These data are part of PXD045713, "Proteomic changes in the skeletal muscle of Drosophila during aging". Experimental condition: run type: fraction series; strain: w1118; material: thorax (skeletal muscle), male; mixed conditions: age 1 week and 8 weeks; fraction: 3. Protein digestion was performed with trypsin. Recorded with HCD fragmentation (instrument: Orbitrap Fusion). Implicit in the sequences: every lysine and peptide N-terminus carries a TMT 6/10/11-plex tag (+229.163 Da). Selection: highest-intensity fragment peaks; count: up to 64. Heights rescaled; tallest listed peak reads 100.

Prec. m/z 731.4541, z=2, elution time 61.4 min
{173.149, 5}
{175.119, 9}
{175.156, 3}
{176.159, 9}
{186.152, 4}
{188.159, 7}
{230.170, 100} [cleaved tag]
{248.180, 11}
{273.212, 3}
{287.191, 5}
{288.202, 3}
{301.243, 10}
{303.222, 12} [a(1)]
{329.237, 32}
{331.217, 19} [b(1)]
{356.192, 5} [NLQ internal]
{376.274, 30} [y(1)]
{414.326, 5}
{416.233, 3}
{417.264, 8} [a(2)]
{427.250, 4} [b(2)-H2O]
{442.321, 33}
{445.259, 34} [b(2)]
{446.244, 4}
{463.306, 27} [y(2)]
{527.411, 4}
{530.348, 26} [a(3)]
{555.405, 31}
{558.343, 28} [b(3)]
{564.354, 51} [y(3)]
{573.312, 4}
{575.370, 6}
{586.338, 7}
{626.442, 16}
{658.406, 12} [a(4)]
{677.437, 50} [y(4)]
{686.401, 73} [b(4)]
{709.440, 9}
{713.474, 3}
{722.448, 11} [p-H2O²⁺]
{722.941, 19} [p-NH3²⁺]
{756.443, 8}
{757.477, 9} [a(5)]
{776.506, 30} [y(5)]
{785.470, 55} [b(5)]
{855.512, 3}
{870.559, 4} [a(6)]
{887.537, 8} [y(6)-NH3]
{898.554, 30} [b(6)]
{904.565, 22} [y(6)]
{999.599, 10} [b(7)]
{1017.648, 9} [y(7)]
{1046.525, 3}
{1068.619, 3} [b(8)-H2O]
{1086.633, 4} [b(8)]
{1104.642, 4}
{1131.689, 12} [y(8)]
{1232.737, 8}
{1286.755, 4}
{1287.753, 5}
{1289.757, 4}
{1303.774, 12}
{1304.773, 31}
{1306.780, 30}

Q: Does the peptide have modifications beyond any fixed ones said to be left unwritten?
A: Negative.

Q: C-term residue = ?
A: Lysine, written K.

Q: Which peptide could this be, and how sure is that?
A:
* TNLQVITSK, very strong, 99%

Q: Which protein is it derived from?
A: Serine/threonine-protein kinase mTor (mTor, Q9VK45), residues 2079 to 2087 (shared; other genes: 1).